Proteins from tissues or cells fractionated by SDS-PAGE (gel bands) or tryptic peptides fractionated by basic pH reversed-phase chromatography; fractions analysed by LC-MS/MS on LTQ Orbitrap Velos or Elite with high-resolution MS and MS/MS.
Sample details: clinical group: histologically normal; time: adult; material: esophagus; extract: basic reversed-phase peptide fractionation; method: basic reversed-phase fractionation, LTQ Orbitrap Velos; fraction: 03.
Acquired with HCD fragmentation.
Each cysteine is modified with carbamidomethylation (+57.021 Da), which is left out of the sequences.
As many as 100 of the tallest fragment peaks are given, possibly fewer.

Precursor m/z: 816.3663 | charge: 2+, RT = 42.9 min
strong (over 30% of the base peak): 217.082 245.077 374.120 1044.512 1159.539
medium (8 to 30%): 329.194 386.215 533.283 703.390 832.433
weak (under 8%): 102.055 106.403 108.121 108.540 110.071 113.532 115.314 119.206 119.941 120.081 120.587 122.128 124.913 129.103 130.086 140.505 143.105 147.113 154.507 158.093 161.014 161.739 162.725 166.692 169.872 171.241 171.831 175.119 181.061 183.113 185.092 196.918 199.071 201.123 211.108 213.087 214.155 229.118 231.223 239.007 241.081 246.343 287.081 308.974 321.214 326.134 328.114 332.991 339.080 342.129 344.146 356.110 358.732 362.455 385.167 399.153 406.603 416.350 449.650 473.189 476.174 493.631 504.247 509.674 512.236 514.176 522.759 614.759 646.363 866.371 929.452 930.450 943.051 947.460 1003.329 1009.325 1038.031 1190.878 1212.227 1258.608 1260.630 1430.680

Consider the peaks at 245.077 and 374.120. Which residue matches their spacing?
Gap 129.043: glutamate (E), residue mass 129.043.

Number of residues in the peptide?
The peptide has 15 residues.

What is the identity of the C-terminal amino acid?
R = arginine.

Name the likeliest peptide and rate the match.
DEEVDPDEGLFGPGR
Posterior probability: 0.99

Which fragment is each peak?
102.06 E immonium | 120.08 F immonium | 158.09 y1-NH3 | 175.12 y1 | 185.09 int DP-CO | 201.12 int EV-CO | 211.11 int EV-H2O | 213.09 int DP | 217.08 a2 | 229.12 int EV | 245.08 b2 | 326.13 int EVD-H2O | 328.11 int DPD | 329.19 y3 | 342.13 int PDE | 344.15 int EVD | 356.11 b3-H2O | 374.12 b3 | 386.22 y4 | 399.15 int PDEG | 473.19 b4 | 512.24 int PDEGL | 522.76 y10(2+) | 533.28 y5 | 646.36 y6 | 703.39 y7 | 832.43 y8 | 929.45 y9-H2O | 930.45 y9-H2O iso1 | 947.46 y9 | 1044.51 y10 | 1159.54 y11 | 1258.61 y12

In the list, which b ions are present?
b2, b3 and b4.